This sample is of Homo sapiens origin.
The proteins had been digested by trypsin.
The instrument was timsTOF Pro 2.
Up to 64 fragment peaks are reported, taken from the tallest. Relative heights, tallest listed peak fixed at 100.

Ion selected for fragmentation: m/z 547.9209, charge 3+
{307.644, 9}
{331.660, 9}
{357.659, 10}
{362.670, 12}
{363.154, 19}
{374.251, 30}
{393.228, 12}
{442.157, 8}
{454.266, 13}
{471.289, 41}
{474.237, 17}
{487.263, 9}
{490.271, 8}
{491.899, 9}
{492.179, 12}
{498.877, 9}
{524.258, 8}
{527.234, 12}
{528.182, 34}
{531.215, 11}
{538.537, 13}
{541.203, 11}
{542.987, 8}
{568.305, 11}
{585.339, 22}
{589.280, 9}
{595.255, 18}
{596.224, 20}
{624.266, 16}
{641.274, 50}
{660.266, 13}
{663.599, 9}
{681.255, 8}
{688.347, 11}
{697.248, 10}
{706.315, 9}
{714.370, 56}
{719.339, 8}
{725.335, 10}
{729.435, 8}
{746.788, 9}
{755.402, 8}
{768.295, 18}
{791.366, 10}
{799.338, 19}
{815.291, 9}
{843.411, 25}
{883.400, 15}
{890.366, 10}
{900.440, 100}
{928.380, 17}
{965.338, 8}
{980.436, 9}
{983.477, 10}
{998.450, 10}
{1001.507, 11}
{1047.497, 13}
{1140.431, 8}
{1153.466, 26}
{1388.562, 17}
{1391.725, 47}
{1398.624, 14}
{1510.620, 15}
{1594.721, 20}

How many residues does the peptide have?
Number of residues: 14.

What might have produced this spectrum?
QHM[Oxidation]DITGEENPLNK
Estimated probability: 99%

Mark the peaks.
y4 at 471.29 | y5 +N at 585.34 | y6 +E at 714.37 | y7 +E at 843.41 | y8 +G at 900.44 | y9 +T at 1001.51 | b4 at 528.18 | b5 +I at 641.27 | b7 +TG at 799.34 | b8 +E at 928.38 | y4-NH3 at 454.27 | y5-NH3 at 568.31 | y8-NH3 at 883.40 | y9-H2O at 983.48 | b6-NH3++ at 363.15 | b10-H2O at 1153.47